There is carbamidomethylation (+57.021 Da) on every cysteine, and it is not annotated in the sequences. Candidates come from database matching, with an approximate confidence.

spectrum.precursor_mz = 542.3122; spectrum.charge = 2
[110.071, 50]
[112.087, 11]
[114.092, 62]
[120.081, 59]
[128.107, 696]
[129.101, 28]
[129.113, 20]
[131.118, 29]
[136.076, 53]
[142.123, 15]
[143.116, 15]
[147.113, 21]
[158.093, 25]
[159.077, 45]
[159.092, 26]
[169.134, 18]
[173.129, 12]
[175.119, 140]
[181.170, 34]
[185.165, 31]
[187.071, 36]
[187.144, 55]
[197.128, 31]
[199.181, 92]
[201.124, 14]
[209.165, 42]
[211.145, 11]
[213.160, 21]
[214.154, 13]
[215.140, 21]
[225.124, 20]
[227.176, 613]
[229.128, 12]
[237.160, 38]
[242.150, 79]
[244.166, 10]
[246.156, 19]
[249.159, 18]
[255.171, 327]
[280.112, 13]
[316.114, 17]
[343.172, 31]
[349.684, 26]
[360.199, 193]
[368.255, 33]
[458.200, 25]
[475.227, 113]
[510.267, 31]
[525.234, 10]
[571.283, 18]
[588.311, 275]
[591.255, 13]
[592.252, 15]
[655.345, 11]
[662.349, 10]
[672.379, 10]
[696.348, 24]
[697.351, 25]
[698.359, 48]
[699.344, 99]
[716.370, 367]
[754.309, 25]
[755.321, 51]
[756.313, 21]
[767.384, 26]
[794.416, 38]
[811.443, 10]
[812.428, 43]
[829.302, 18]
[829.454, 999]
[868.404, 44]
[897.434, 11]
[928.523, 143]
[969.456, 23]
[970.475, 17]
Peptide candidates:
1. (ac)-IVLQIDNAR (probable, 85%)
2. none of these (unlikely, 15%)
Modified residues: acetylation on the N-terminus
Formula: C47H82N14O15
Theoretical neutral mass: 1082.6084 Da
Error: +1.3 ppm
Share of listed intensity explained: 78%
Bonds covered: 8 of 8
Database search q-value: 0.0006
Peak assignments: y7 829.45, a1 128.11, a2 227.18, y6 716.37, b2 255.17, y5 588.31, y3 360.20, y8 928.52, y1 175.12, y4 475.23, y6-17 699.34, internal LQ 242.15, y6-18 698.36, y7-17 812.43, b2-18 237.16, b3 368.26, y3-17 343.17, internal VL-28 185.17, y6-18^2 349.68, y1-17 158.09, y4-17 458.20, internal VL 213.16, Imm-R 129.11, y2 246.16, y5-17 571.28, internal LQ-28 214.15, y2-17 229.13, Imm-R-17 112.09, y7-18 811.44

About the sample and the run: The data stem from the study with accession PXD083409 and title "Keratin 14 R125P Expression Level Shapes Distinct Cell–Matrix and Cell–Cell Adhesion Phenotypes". The material is from Homo sapiens. Conditions of this sample: material: integrin adhesion complexes from keratinocytes; time: 72 h culture; extract: DTBP-crosslinked integrin adhesion complex isolation, in-gel trypsin digestion. Digested with trypsin. Instrument of acquisition: Q Exactive HF.